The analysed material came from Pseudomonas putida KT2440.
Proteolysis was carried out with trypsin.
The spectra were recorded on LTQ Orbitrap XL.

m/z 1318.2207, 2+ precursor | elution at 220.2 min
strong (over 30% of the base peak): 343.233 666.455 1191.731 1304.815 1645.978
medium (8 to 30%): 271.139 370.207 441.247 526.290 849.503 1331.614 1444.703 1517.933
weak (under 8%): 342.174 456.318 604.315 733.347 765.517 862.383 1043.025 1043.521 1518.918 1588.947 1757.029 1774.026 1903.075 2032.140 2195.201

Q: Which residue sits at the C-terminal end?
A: The residue is lysine (K).

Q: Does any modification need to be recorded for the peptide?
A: None to report.

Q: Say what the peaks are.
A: 343.233 is y3 +PVK; 456.318 is y4 +I; 666.455 is y6 +PL; 765.517 is y7 +V; 1191.731 is y11; 1304.815 is y12 +L; 1517.933 is y14 +NV; 1588.947 is y15 +A; 1645.978 is y16 +G; 1774.026 is y17 +Q; 1903.075 is y18 +E; 2032.140 is y19 +E; 2195.201 is y20 +Y; 271.139 is b4; 370.207 is b5 +V; 441.247 is b6 +A; 604.315 is b7 +Y; 733.347 is b8 +E; 862.383 is b9 +E; 1331.614 is b14; 1444.703 is b15 +L; 1757.029 is y17-NH3; 342.174 is int GANV

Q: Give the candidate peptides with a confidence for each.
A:
#1 GAAAVAYEEQGANVLPLTDVPLIPVK | very strong, 99%

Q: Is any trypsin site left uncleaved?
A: Missed sites: 0.